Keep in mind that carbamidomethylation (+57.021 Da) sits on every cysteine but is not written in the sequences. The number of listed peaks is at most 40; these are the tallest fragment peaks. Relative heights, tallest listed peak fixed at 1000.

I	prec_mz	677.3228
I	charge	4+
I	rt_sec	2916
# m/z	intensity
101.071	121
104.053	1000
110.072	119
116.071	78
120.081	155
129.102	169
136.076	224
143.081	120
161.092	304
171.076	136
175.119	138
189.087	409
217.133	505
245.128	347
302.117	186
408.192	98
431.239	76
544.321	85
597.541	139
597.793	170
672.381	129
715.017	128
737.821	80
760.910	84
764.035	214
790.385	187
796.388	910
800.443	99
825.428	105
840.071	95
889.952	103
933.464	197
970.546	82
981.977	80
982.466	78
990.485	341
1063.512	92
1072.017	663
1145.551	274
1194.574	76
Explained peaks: {"101.071": "Imm-Q", "104.053": "Imm-M", "110.072": "Imm-H", "120.081": "Imm-F", "136.076": "Imm-Y", "161.092": "a2", "171.076": "b2-H2O", "175.119": "y1", "189.087": "b2", "217.133": "int. PF-CO", "245.128": "int. PF", "302.117": "b3-H2O", "408.192": "int. PFY", "431.239": "y3", "544.321": "y4", "597.541": "y19 4+", "597.793": "y19 4+ M+1", "672.381": "y5", "715.017": "y17 3+", "760.910": "y12 2+", "764.035": "y18 3+", "796.388": "y19 3+", "800.443": "y6", "825.428": "y13 2+", "840.071": "y20 3+", "889.952": "y14 2+", "933.464": "y15 2+", "970.546": "y8", "981.977": "y16-NH3 2+", "990.485": "y16 2+", "1063.512": "y17-NH3 2+", "1072.017": "y17 2+", "1145.551": "y18 2+"}
Proposed peptide: TSMPFYNSEEERQHGLQQLQQR [almost certain, 99%]
Calculated monoisotopic mass: 2705.2616 Da
Mass error: +0.2 ppm
Share of listed intensity explained: 91%
Bond coverage: 15 of 21
Organism: Homo sapiens
Observed mass: 2705.262 Da

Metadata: This one is from Homo sapiens. Conditions of this sample: material: ejaculated spermatozoa. Enzymatic digestion was performed using trypsin. Fragmentation by HCD.